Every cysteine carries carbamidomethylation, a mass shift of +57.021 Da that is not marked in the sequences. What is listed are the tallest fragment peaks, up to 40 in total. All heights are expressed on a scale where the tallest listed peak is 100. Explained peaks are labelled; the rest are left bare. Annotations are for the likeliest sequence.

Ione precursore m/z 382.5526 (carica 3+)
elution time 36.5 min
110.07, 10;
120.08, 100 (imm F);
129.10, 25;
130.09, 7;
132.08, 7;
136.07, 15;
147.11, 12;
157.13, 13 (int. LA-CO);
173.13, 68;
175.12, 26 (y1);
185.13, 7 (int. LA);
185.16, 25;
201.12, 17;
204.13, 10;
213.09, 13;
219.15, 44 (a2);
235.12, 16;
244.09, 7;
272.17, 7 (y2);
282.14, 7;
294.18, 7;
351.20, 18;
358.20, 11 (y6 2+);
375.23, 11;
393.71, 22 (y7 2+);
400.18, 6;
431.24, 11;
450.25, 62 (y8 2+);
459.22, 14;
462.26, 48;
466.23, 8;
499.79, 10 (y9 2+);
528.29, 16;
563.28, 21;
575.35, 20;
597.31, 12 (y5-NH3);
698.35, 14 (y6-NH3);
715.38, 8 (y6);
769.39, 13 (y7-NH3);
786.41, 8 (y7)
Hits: {"FVLATGERPR": "almost certain, 99%"}
PTMs: none
Molecular formula: C51H84N16O14
Theoretical neutral mass: 1144.6353 Da
Mass error: +0.6 ppm
Bond coverage: 6 of 9
Protein: thioredoxin-disulfide reductase (NADPH) (ROHU_016128, A0A498NL18)

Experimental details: organism=Labeo rohita. The sample: material: intestine tissue; treatment: vehicle (PBS injection); time: 48 hours post infection. The digestion used trypsin. The instrument was Orbitrap Fusion, and the fragmentation method was HCD.